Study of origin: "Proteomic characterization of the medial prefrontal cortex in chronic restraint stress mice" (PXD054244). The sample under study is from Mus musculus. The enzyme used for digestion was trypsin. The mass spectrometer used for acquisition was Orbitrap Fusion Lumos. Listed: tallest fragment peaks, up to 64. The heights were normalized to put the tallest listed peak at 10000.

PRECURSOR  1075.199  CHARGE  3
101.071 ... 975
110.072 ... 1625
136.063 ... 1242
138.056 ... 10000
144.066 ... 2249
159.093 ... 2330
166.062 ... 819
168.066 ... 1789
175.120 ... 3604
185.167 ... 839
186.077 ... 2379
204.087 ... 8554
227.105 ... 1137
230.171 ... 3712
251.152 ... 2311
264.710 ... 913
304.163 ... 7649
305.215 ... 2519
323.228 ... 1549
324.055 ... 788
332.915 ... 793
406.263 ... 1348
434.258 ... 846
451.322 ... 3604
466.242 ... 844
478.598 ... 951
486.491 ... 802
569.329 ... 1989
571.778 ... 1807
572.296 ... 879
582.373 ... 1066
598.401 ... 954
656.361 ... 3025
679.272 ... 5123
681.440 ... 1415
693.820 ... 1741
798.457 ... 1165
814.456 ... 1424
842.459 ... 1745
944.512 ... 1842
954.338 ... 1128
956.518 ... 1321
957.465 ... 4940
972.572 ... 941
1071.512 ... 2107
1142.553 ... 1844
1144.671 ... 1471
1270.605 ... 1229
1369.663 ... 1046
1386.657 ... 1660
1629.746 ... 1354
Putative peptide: (+304.21)-TYSWDNAQVILAGNK(+304.21)C(+57.02)DMEDER
ID confidence: 0.99
PTMs: a TMTpro tag on the N-terminus, a TMTpro tag on K15 and carbamidomethylation on C16
Chemical formula: C125[13C]14H217N33[15N]4O46S2
Theoretical neutral mass: 3222.5571 Da
Share of listed intensity explained: 40%
Bonds covered: 13 of 21
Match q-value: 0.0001
From protein: Ras-related protein Rab-3C (Rab3c, P62823)
Organism: Mus musculus
Residues whose order the peaks leave open: W4-D5, I10-N14, C16-D17, M18-D20
Marked peaks: 175.120 (y1); 304.163 (y2); 679.272 (y5); 954.338 (y7); 1386.657 (y8); 693.820 (y8(2+)); 406.263 (b1); 569.329 (b2); 656.361 (b3); 957.465 (b5); 1071.512 (b6); 1142.553 (b7); 1270.605 (b8); 1369.663 (b9); 101.071 (imm. Q); 159.093 (imm. W); 305.215 (intact tag)